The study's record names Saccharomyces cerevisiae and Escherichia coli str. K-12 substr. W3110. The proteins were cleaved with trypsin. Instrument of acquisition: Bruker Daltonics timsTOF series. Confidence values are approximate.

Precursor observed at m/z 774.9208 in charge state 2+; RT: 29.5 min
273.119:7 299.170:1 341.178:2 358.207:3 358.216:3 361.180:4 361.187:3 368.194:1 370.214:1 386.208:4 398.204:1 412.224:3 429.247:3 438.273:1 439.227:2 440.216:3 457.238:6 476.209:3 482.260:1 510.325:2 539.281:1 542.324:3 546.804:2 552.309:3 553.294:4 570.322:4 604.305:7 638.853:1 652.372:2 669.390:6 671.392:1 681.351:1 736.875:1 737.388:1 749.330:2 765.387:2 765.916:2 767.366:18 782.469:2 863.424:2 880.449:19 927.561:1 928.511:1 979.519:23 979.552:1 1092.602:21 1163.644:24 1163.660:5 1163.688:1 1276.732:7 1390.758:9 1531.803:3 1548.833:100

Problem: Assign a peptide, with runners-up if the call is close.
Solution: SANIALVLYKDGER
Confidence: 99%

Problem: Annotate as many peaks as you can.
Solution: prec 1548.833, y10 1163.644, y8 979.519, y9 1092.602, y7 880.449, y6 767.366, y12 1390.758, y5 604.305, y11 1276.732, b3 273.119, b5 457.238, b7 669.390, y3 361.180, b6 570.322, b4 386.208, b6-NH3 553.294, y4 476.209, a6 542.324, b6-H2O 552.309, b5-NH3 440.216, a5 429.247, a4 358.207, b7-NH3 652.372, y9 2+ 546.804, b5-H2O 439.227, b8 782.469, prec-H2O 2+ 765.916, y7-NH3 863.424, b4-H2O 368.194, int(ANI) 299.170, b9-NH3 928.511

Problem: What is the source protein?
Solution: Large ribosomal subunit protein uL2 (rplB, P60424, Escherichia coli), residues 88 to 101.

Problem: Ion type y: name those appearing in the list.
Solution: y3, y4, y5, y6, y7, y8, y9, y10, y11 and y12.

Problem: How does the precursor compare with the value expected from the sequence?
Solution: The calculated m/z is 774.9227, so the error is -2.4 ppm.

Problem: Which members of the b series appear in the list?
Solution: b3, b4, b5, b6, b7 and b8.